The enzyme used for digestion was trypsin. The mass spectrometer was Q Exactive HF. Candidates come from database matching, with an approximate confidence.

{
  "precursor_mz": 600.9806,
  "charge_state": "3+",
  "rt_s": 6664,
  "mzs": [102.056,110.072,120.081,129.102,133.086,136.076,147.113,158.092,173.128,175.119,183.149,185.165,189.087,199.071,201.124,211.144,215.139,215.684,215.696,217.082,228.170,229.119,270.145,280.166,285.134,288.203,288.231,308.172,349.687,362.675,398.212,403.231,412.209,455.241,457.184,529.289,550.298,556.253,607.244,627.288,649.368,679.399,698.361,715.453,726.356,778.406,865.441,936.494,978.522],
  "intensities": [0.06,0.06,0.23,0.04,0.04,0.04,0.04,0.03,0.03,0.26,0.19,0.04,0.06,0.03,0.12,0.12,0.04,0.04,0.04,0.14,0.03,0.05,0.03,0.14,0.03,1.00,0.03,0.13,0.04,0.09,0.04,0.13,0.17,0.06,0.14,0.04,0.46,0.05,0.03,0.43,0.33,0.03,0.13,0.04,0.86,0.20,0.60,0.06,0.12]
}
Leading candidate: AVHFGDVPLSEVFDLR (confidence 0.99)
PTMs: none
Molecular formula: C83H125N21O24
Monoisotopic mass: 1799.9206 Da
Cleavages seen: 12 of 15
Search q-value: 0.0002
Order not shown by the fragments: A1-H3, G5-D6
Ions assigned: 102.056 (imm E); 110.072 (imm H); 120.081 (imm F); 158.092 (y1-NH3); 173.128 (int(LS-CO)); 175.119 (y1); 183.149 (int(PL-CO)); 189.087 (int(SE-CO)); 199.071 (int(SE-H2O)); 201.124 (int(LS)); 211.144 (int(PL)); 217.082 (int(SE)); 229.119 (int(EV)); 285.134 (int(HF)); 288.203 (y2); 308.172 (b3); 403.231 (y3); 412.209 (b8++); 455.241 (b4); 457.184 (int(HFGD)); 529.289 (y9-H2O++); 550.298 (y4); 627.288 (b6); 649.368 (y5); 698.361 (a7); 726.356 (b7); 778.406 (y6); 865.441 (y7); 936.494 (b9); 978.522 (y8)